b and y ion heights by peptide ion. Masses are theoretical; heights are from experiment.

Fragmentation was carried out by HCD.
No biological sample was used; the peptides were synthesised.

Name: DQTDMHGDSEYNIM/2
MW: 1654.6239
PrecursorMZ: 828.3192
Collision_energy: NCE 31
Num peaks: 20
150.0583 180 y1
244.0928 380 b2
263.1424 350 y2
345.1405 60 b3
377.1853 20 y3
460.1674 50 b4
540.2487 30 y4
558.6985 70 b10^2+
640.2302 130 b11^2+
697.2517 170 b12^2+
728.2668 210 b6
753.7937 160 b13^2+
785.2883 80 b7
900.3152 210 b8
987.3472 130 b9
1116.3899 779 b10
1279.4531 490 b11
1393.4961 999 b12
1412.5457 30 y12
1506.5802 40 b13

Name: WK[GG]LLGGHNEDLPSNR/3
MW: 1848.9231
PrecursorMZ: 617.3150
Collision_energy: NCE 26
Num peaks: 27
175.1190 20 y1
237.1270 50 y4^2+
376.1939 10 y3
429.2245 110 b2
453.7509 90 b7^2+
472.7253 10 y8^2+
473.2467 360 y4
510.7723 120 b8^2+
541.2547 70 y9^2+
542.3085 60 b3
569.7654 60 y10^2+
575.2936 70 b9^2+
586.3307 200 y5
598.2762 300 y11^2+
632.8071 190 b10^2+
654.8182 330 y12^2+
689.3491 160 b11^2+
701.3577 180 y6
711.3602 999 y13^2+
737.8755 10 b12^2+
769.4355 40 b6
830.4003 140 y7
832.4291 210 y14^2+
838.4130 50 b14^2+
906.4944 30 b7
944.4432 150 y8
1195.5450 20 y11

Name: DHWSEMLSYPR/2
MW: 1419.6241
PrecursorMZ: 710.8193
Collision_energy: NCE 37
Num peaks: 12
175.1190 60 y1
253.0931 999 b2
272.1717 110 y2
435.2350 40 y3
439.1725 160 b3
522.2671 90 y4
635.3511 50 y5
655.2471 20 b5
766.3916 160 y6
895.4342 150 y7
982.4662 480 y8
1168.5455 519 y9

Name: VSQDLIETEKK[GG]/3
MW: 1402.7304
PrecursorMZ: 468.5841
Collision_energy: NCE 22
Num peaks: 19
131.0815 200 y1^2+
187.1077 220 b2
261.1557 160 y1
310.1741 200 y4^2+
389.2507 190 y2
430.1932 170 b4
431.2375 160 y6^2+
518.2933 130 y3
543.2773 749 b5
545.2930 120 y8^2+
572.2982 90 b10^2+
609.3223 310 y9^2+
619.3409 899 y4
652.8383 819 y10^2+
656.3614 350 b6
748.3835 999 y5
785.4039 90 b7
861.4677 170 y6
1089.5786 80 y8

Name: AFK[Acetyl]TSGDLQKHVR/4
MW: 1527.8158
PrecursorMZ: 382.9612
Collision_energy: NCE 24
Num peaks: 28
175.1190 120 y1
206.1268 60 y3^2+
219.1128 100 b2
245.6366 20 b4^2+
260.8328 100 y6^3+
270.1743 30 y4^2+
274.1874 110 y2
299.1751 70 y7^3+
318.1823 300 y8^3+
334.2036 70 y5^2+
347.1930 130 y9^3+
380.8755 50 y10^3+
389.2183 230 b3
390.7456 470 y6^2+
411.2463 330 y3
437.5774 440 y11^3+
448.2591 340 y7^2+
476.7698 999 y8^2+
486.6002 210 y12^3+
490.2660 120 b4
520.2858 919 y9^2+
539.3412 250 y4
570.8096 500 y10^2+
634.3195 10 b6
655.8624 40 y11^2+
667.3998 120 y5
749.3464 10 b7
780.4839 20 y6

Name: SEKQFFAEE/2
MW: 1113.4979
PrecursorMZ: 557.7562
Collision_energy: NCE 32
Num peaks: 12
148.0604 999 y1
217.0819 240 b2
277.1030 164 y2
345.1768 89 b3
473.2354 291 b4
495.2086 89 y4
620.3038 354 b5
767.3723 316 b6
770.3356 51 y6
838.4094 341 b7
898.4305 228 y7
967.4520 101 b8

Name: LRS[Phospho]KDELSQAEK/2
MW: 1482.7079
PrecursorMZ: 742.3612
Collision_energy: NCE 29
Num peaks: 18
147.1128 629 y1
270.1924 330 b2
276.1554 430 y2
347.1925 699 y3
562.2831 480 y5
565.2858 320 b4
569.2686 230 b9^2+
604.7872 470 b10^2+
669.3085 999 b11^2+
675.3672 589 y6
680.3127 679 b5
804.4098 769 y7
809.3553 450 b6
919.4367 450 y8
922.4394 390 b7
1137.5300 290 b9
1208.5671 500 b10
1337.6097 360 b11

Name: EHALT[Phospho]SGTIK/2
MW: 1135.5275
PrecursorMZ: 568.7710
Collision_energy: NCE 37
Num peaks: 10
147.1128 689 y1
260.1969 190 y2
267.1088 999 b2
338.1459 440 b3
361.2445 50 y3
418.2660 80 y4
451.2299 90 b4
504.2497 80 y9^2+
505.2980 260 y5
870.4332 110 y8

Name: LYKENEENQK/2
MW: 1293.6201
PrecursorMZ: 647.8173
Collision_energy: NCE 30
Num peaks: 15
147.1128 90 y1
277.1547 100 b2
389.2143 50 y3
405.2496 30 b3
509.7436 999 y8^2+
518.2569 80 y4
534.2922 110 b4
591.2753 490 y9^2+
647.2995 460 y5
761.3424 210 y6
890.3850 470 y7
906.4203 40 b7
1018.4800 430 y8
1020.4633 30 b8
1181.5433 50 y9

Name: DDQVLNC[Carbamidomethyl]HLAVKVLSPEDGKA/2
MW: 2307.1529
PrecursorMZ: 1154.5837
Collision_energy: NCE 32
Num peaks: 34
218.1499 70 y2
231.0612 141 b2
275.1714 197 y3
359.1198 647 b3
390.1983 197 y4
458.1881 436 b4
519.2409 70 y5
571.2722 127 b5
616.2937 999 y6
685.3151 113 b6
703.3257 577 y7
746.8824 42 b13^2+
803.4245 56 b14^2+
812.4298 42 y15^2+
816.4098 239 y8
845.3458 127 b7
869.4512 113 y16^2+
915.4782 183 y9
925.9933 141 y17^2+
975.5275 56 y18^2+
982.4047 169 b8
1017.5016 155 b18^2+
1039.5568 127 y19^2+
1043.5731 239 y10
1095.4888 267 b9
1097.0703 113 y20^2+
1110.0599 127 b20^2+
1142.6416 98 y11
1166.5259 324 b10
1213.6787 183 y12
1265.5942 267 b11
1326.7627 113 y13
1393.6892 70 b12
1463.8217 56 y14